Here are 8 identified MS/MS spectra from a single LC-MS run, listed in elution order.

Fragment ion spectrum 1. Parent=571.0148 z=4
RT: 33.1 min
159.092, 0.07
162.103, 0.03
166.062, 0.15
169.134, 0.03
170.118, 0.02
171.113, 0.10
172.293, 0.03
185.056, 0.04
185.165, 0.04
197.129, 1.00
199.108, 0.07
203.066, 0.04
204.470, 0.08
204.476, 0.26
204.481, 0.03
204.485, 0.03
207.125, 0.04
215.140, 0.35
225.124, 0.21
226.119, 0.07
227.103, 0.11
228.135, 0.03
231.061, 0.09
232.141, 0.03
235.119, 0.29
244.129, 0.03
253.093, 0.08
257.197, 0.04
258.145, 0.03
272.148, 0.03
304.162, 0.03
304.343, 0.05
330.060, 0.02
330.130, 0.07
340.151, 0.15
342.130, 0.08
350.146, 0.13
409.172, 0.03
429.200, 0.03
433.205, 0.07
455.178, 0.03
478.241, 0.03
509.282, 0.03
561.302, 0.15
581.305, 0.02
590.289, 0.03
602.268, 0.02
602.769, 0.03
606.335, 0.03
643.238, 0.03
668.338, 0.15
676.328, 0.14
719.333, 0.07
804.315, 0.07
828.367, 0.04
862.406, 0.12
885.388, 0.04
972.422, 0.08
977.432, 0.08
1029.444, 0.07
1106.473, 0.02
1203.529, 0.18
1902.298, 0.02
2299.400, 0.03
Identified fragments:
561.30 y4
676.33 y5 +D
862.41 y6 +W
977.43 y7 +D
1106.47 y8 +E
1203.53 y9 +P
602.27 y9^2+
258.15 y2-H2O
272.15 y4-H2O^2+
225.12 b2-H2O
340.15 b3-H2O
455.18 b4-H2O
804.32 b7-H2O
215.14 a2
342.13 int PED
350.15 int DPH
478.24 int PHDK
509.28 int HDKK
606.34 int PHDKK
643.24 int PEDWD
159.09 immonium W
602.77 y9^2+ isotope
Peptide candidates:
1) EIDDPHDKKPEDWDEREK [0.90]
Likely interfering peptide: LGSGC[Carbamidomethyl]SSYVGR, charge 2, m/z 571.77; its peaks: b2 171.11, y2 232.14, y5 581.31, y6 668.34, y7 828.37, y8 885.39, y9 972.42, y10 1029.44

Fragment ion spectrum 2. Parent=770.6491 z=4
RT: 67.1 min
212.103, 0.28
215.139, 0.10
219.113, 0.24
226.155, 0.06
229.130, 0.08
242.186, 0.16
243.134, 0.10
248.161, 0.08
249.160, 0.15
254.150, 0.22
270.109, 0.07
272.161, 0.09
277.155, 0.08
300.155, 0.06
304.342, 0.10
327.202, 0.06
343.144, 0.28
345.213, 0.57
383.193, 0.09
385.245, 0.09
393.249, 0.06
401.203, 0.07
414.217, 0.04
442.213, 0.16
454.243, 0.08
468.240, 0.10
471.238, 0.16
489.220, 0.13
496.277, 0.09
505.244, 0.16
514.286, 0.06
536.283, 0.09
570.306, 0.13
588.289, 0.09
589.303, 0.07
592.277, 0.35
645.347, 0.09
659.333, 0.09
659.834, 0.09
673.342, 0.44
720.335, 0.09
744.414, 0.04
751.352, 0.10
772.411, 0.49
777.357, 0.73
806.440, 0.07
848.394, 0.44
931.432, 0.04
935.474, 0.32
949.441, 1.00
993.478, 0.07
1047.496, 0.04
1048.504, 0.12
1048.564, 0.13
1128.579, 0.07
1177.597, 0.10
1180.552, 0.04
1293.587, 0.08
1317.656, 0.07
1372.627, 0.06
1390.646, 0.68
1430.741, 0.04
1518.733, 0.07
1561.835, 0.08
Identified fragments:
248.16 y2 +TK
345.21 y3 +P
505.24 y4 +C[Carbamidomethyl]
592.28 y5 +S
720.34 y6 +Q
777.36 y7 +G
848.39 y8 +A
949.44 y9 +T
1048.50 y10 +V
1293.59 y12 +NM
1390.65 y13 +P
1518.73 y14 +K
536.28 b5
673.34 b6 +H
772.41 b7 +V
935.47 b8 +Y
468.24 b8^2+
1048.56 b9 +L
1177.60 b10 +E
589.30 b10^2+
1561.84 b14
327.20 y3-H2O
931.43 y9-H2O
1372.63 y13-H2O
1317.66 b12-H2O
659.33 b12-H2O^2+
1430.74 b13-H2O
645.35 a6
744.41 a7
212.10 int PN
215.14 int TL
226.16 int KP
242.19 int LK
243.13 int LE
249.16 int YL-CO
254.15 int GTL-H2O
272.16 int GTL
277.16 int YL
300.16 int LEG
343.14 int PNM
385.25 int GTLL
401.20 int LEGT
442.21 int PNMV
471.24 int KPNM
489.22 int VDHH
659.83 b12-H2O^2+ isotope
Peptide candidates:
1) ALVDHHVYLEGTLLKPNMVTAGQSC[Carbamidomethyl]PTK [0.99]

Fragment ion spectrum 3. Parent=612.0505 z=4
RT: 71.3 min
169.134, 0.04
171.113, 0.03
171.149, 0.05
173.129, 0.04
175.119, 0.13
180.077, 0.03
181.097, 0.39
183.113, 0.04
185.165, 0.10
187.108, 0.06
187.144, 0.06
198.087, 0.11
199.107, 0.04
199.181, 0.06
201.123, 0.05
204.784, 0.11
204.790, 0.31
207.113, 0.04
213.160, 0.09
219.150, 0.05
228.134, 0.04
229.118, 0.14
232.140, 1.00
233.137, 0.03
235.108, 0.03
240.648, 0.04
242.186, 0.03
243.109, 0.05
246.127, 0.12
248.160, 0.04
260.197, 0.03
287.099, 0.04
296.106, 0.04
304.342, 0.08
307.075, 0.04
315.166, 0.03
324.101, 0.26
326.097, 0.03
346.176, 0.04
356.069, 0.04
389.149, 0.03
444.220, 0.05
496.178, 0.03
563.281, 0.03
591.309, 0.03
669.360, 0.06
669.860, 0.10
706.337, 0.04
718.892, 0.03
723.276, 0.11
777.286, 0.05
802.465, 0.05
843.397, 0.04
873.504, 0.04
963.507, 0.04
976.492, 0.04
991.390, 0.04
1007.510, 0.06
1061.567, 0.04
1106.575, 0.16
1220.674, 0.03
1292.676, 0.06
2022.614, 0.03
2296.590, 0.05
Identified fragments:
175.12 y1 +R
232.14 y2 +G
444.22 y4 +PD
563.28 y10^2+
669.36 y12^2+ +VL
718.89 y13^2+ +V
324.10 b2 +YC[Carbamidomethyl]
723.28 b6
777.29 b7-NH3
991.39 b9-H2O
296.11 a2
243.11 int NGA
287.10 int DNG
315.17 int QSV
389.15 int C[Carbamidomethyl]LD
Peptide candidates:
1) YC[Carbamidomethyl]LDNGAQSVVLMSHLGRPDGR [0.90]

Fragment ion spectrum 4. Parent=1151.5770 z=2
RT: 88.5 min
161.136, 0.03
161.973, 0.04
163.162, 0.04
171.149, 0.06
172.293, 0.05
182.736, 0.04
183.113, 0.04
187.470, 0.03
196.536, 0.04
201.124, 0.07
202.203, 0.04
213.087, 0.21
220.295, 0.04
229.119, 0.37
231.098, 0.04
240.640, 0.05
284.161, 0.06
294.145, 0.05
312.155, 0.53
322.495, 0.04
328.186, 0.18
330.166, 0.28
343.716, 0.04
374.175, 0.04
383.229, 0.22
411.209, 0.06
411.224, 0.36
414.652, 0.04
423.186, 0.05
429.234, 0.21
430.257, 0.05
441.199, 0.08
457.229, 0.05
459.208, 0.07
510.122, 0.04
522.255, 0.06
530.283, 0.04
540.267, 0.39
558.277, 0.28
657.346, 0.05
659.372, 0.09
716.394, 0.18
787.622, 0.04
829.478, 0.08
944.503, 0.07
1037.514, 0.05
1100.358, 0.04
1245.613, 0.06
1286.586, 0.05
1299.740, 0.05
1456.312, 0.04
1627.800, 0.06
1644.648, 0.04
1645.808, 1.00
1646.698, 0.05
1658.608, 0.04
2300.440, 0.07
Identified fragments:
659.37 y6
716.39 y7 +G
829.48 y8 +I
944.50 y9 +D
1245.61 y11 +WD
1645.81 y15
231.10 b2 +ET
330.17 b3 +V
429.23 b4 +V
558.28 b5 +E
657.35 b6 +V
1627.80 y15-H2O
213.09 b2-H2O
312.16 b3-H2O
411.22 b4-H2O
540.27 b5-H2O
530.28 a5
183.11 int TV-H2O
201.12 int TV
229.12 int VE
328.19 int VVE
Peptide candidates:
1) ETVVEVPTTTWDDIGGLENVK [0.99]

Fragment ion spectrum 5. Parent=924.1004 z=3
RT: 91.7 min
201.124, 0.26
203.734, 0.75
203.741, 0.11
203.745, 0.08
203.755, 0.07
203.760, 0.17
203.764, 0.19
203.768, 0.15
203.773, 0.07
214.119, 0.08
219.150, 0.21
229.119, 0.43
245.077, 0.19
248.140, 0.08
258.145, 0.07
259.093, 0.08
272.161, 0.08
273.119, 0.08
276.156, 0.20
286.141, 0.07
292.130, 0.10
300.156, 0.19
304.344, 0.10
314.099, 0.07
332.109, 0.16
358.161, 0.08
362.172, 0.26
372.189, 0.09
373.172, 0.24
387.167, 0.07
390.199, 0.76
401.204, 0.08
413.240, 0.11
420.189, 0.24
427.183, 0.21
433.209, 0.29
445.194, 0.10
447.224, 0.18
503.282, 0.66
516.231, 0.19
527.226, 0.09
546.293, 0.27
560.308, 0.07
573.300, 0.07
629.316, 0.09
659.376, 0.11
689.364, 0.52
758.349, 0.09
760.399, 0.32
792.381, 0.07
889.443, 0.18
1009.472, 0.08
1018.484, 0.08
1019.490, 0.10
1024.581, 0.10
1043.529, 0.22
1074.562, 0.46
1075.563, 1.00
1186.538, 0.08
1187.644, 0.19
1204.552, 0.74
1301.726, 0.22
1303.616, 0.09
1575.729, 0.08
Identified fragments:
276.16 y2 +EK
390.20 y3 +N
503.28 y4 +I
689.36 y5 +W
760.40 y6 +A
889.44 y7 +E
1018.48 y8 +E
1204.55 y10 +GE
1303.62 y11 +V
1575.73 y14 +SAN
229.12 b2 +LD
358.16 b3 +E
445.19 b4 +S
629.32 b6 +LA
792.38 b7 +Y
258.15 y2-H2O
372.19 y3-H2O
373.17 y3-NH3
1186.54 y10-H2O
427.18 b4-H2O
201.12 a2
214.12 int NV
245.08 int DE
259.09 int EE
272.16 int SLA
273.12 int SAN
286.14 int VGE
292.13 int YQ
314.10 int DES-H2O
332.11 int DES
387.17 int EAW
401.20 int ESLA
420.19 int YQQ
1019.49 y8 isotope
Peptide candidates:
1) LDESLAYQQFSANVGEEEAWINEK [0.99]

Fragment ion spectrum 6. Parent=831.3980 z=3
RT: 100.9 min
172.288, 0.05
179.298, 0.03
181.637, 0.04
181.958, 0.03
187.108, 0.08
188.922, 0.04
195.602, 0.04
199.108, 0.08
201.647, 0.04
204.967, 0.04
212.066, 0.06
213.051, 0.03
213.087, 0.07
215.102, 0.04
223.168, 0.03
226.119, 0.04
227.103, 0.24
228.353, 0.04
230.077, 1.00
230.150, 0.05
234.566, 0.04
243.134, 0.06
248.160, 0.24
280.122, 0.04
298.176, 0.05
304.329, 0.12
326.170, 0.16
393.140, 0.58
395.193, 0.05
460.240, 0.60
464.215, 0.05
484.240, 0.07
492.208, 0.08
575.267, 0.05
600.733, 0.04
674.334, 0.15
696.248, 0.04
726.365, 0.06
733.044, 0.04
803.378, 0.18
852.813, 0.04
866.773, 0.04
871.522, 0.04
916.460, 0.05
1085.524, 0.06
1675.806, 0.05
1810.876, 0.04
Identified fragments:
248.16 y2 +TK
460.24 y4 +PD
575.27 y5 +D
674.33 y6 +V
803.38 y7 +E
916.46 y8 +I
1675.81 y15
230.08 b2 +DN
393.14 b3 +Y
492.21 b4 +V
230.15 y2-H2O
212.07 b2-H2O
213.05 b2-NH3
464.22 a4
187.11 int VS
199.11 int PE-CO
213.09 int DP
215.10 int VD
227.10 int PE
243.13 int IE
326.17 int VPE
484.24 int PEVSA
Peptide candidates:
1) DNYVPEVSAIELDMIEVDPDTK [0.90]

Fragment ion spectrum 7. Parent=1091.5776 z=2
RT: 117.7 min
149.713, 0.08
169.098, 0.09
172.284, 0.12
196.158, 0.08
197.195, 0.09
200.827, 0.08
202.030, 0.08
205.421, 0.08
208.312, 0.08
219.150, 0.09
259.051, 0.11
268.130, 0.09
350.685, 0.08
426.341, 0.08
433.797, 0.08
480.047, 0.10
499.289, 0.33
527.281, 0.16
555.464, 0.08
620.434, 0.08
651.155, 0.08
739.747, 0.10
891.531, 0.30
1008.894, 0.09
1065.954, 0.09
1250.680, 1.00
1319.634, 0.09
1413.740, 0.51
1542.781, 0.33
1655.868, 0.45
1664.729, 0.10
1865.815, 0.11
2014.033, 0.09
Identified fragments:
891.53 y7
1250.68 y10 +PFD
1413.74 y11 +Y
1542.78 y12 +E
1655.87 y13 +I
2014.03 y17
169.10 b2 +AP
527.28 b6
499.29 a6
Peptide candidates:
1) APTSGIIEYPFDLETIIFR [0.90]

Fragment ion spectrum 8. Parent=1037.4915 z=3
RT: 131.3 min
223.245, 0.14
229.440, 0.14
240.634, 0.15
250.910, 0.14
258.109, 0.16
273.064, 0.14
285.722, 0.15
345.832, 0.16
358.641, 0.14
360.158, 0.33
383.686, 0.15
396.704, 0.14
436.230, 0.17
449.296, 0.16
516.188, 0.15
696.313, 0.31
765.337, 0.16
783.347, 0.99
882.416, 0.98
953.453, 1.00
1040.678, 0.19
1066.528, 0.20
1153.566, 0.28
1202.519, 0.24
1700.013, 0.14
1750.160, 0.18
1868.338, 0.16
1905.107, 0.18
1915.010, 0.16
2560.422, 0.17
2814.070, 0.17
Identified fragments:
436.23 y3 +NFR
696.31 y5 +ME
783.35 y6 +S
882.42 y7 +V
953.45 y8 +A
1066.53 y9 +L
1153.57 y10 +S
360.16 b3 +MDL
1202.52 b10
765.34 y6-H2O
258.11 int EQ
Peptide candidates:
1) MDLIDLEDEQIDAEVLDSLAVSMENFR [0.90]

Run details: The proteins underwent trypsin digestion. The mass spectrometer used for acquisition was Q Exactive.